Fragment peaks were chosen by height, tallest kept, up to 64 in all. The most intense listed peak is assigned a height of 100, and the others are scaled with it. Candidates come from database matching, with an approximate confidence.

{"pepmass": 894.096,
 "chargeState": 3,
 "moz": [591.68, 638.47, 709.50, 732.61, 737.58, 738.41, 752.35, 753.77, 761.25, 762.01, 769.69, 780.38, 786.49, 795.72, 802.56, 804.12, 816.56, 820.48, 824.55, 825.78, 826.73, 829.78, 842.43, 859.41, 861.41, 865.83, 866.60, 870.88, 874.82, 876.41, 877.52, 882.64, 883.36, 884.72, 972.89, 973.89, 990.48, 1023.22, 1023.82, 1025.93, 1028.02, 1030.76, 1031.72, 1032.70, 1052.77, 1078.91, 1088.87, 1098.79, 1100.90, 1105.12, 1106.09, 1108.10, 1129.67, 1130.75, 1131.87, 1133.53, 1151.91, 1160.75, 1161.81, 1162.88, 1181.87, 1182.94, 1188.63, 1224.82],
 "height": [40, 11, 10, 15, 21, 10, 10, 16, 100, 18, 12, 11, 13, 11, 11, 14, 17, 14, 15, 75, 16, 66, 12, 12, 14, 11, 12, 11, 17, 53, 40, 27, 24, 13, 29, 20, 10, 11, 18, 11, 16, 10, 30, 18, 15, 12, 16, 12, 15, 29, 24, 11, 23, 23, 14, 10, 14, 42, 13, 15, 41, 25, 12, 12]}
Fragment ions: y6 = 638.47; y8 +DA = 824.55; y11 +PFL = 1181.87; y11²⁺ = 591.68; y14²⁺ +PEL = 761.25; y15²⁺ +E = 825.78; y17²⁺ +FF = 972.89; y18²⁺ +T = 1023.22; b6 = 737.58; b7 +F = 884.72; b8 +F = 1031.72; b9 +E = 1160.75; b7-H2O = 866.60; y7 or a6 = 709.50; b6 M+1 = 738.41; b8 M+1 = 1032.70; b9 M+1 = 1161.81; y11 M+1 = 1182.94
Best hit: DEDIYTFFEPELPFLDAAVFSSK (90%)
Modifications: none; Formula: C127H178N24O40; Monoisotopic mass: 2679.2632 Da; Cleavages seen: 8 of 22; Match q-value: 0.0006; Measured neutral mass: 2679.266 Da; Order taken from the database: D1-Y5, P10-L12, P13-L15, D16-A17, A18-K23

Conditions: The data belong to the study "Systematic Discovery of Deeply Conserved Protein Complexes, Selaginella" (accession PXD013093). The material is from Selaginella moellendorffii. Sample details: run type: fraction series; material: green tissue; extract: native protein extract, size exclusion chromatography; fraction: SEC fraction 20. Cleaved with trypsin. The spectra were recorded on Orbitrap Fusion Lumos. Fragments were measured at unit resolution, so match them within 0.5 m/z.